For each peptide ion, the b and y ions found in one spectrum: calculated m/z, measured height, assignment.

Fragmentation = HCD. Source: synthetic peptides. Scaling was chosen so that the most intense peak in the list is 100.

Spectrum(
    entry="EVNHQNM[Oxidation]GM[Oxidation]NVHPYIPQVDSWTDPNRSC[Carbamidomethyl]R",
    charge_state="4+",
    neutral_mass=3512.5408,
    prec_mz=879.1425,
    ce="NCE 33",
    peakList=[(175.119, 12, "y1"), (395.193, 100, "y6(2+)"), (480.220, 8, "b4"), (608.279, 6, "b5"), (639.786, 31, "y10(2+)"), (697.662, 5, "y17(3+)"), (712.296, 5, "b12(2+)"), (743.348, 4, "y18(3+)"), (789.378, 42, "y6"), (814.385, 4, "y20(3+)"), (859.389, 62, "y14(2+)"), (863.397, 13, "y21(3+)"), (915.931, 8, "y15(2+)"), (997.463, 8, "y16(2+)"), (1045.989, 67, "y17(2+)"), (1114.519, 10, "y18(2+)"), (1278.564, 5, "y10")]
)

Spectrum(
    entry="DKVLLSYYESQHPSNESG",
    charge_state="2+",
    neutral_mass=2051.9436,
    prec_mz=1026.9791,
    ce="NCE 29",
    peakList=[(244.129, 57, "b2"), (343.198, 73, "b3"), (406.157, 4, "y4"), (456.282, 72, "b4"), (569.366, 63, "b5"), (590.242, 100, "y6"), (656.398, 22, "b6"), (727.301, 42, "y7"), (732.362, 5, "b12(2+)"), (819.461, 16, "b7"), (855.359, 5, "y8"), (881.426, 7, "b15(2+)"), (942.391, 32, "y9"), (945.947, 16, "b16(2+)"), (969.466, 13, "y17(2+)"), (982.524, 9, "b8"), (989.463, 9, "b17(2+)"), (1071.434, 19, "y10"), (1111.567, 7, "b9"), (1234.497, 30, "y11"), (1326.658, 5, "b11"), (1397.560, 21, "y12"), (1463.717, 15, "b12"), (1484.592, 32, "y13"), (1597.677, 7, "y14")]
)

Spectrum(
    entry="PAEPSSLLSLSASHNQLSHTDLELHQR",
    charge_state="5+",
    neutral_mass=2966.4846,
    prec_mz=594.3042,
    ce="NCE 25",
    peakList=[(147.417, 1, "y3(3+)"), (169.097, 5, "b2"), (175.119, 1, "y1"), (220.622, 1, "y3(2+)"), (277.164, 3, "y4(2+)"), (298.140, 9, "b3"), (303.178, 2, "y2"), (440.236, 2, "y3"), (482.225, 2, "b5"), (506.265, 1, "y8(2+)"), (530.938, 1, "y13(3+)"), (553.320, 1, "y4"), (569.257, 18, "b6"), (574.794, 5, "y9(2+)"), (576.624, 5, "y14(3+)"), (605.635, 8, "y15(3+)"), (618.310, 3, "y10(2+)"), (629.314, 14, "y16(3+)"), (652.997, 4, "b19(3+)"), (658.324, 66, "y17(3+)"), (674.852, 2, "y11(2+)"), (682.341, 37, "b7"), (696.019, 31, "y18(3+)"), (725.022, 100, "b21(3+)"), (725.030, 100, "y19(3+)"), (762.717, 30, "b22(3+)"), (762.724, 30, "y20(3+)"), (795.425, 6, "b8"), (795.447, 6, "y6"), (795.903, 2, "y13(2+)"), (800.419, 2, "y21(3+)"), (829.430, 1, "y22(3+)"), (864.432, 6, "y14(2+)"), (882.457, 4, "b9"), (890.791, 1, "y24(3+)"), (907.948, 2, "y15(2+)"), (986.983, 2, "y17(2+)")]
)

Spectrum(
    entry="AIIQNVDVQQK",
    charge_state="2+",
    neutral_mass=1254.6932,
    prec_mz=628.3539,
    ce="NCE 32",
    peakList=[(147.113, 10, "y1"), (185.128, 100, "b2"), (275.171, 19, "y2"), (298.213, 17, "b3"), (358.701, 1, "y6(2+)"), (403.230, 31, "y3"), (415.722, 1, "y7(2+)"), (426.271, 4, "b4"), (479.751, 9, "y8(2+)"), (502.298, 37, "y4"), (536.293, 8, "y9(2+)"), (540.314, 4, "b5"), (617.325, 60, "y5"), (639.382, 4, "b6"), (716.394, 32, "y6"), (754.409, 2, "b7"), (830.437, 99, "y7"), (853.478, 1, "b8"), (958.495, 42, "y8"), (1071.579, 33, "y9")]
)

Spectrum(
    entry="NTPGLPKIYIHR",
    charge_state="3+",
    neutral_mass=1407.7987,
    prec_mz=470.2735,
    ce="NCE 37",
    peakList=[(156.593, 1, "y2(2+)"), (175.119, 52, "y1"), (216.098, 21, "b2"), (294.666, 4, "y4(2+)"), (312.178, 24, "y2"), (351.208, 5, "y5(2+)"), (415.256, 9, "y6(2+)"), (425.262, 34, "y3"), (463.782, 52, "y7(2+)"), (520.324, 4, "y8(2+)"), (548.835, 11, "y9(2+)"), (588.325, 94, "y4"), (597.361, 14, "y10(2+)"), (701.409, 80, "y5"), (829.504, 27, "y6"), (926.557, 100, "y7"), (1039.641, 2, "y8"), (1096.663, 9, "y9")]
)

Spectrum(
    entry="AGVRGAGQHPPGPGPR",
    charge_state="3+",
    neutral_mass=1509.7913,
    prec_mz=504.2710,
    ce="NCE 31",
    peakList=[(129.066, 1, "b2"), (175.119, 3, "y1"), (290.664, 14, "y6(2+)"), (329.193, 1, "y3"), (339.190, 100, "y7(2+)"), (349.191, 1, "b8(2+)"), (384.235, 1, "b4"), (407.720, 3, "y8(2+)"), (417.720, 25, "b9(2+)"), (426.246, 4, "y4"), (466.246, 5, "b10(2+)"), (483.267, 6, "y5"), (514.773, 1, "b11(2+)"), (543.284, 3, "b12(2+)"), (564.289, 2, "y12(2+)"), (569.315, 3, "b7"), (580.320, 42, "y6"), (620.321, 3, "b14(2+)"), (677.373, 43, "y7"), (697.374, 38, "b8"), (834.433, 50, "b9")]
)

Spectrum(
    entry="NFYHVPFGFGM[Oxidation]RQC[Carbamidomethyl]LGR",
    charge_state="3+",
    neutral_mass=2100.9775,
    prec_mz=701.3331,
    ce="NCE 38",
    peakList=[(175.119, 95, "y1"), (232.140, 21, "y2"), (262.119, 100, "b2"), (345.224, 18, "y3"), (395.211, 8, "y6(2+)"), (425.182, 79, "b3"), (505.255, 25, "y4"), (562.241, 90, "b4"), (633.314, 54, "y5"), (661.309, 26, "b5"), (721.345, 100, "y12(2+)"), (770.879, 34, "y13(2+)"), (839.409, 17, "y14(2+)"), (962.452, 6, "b8")]
)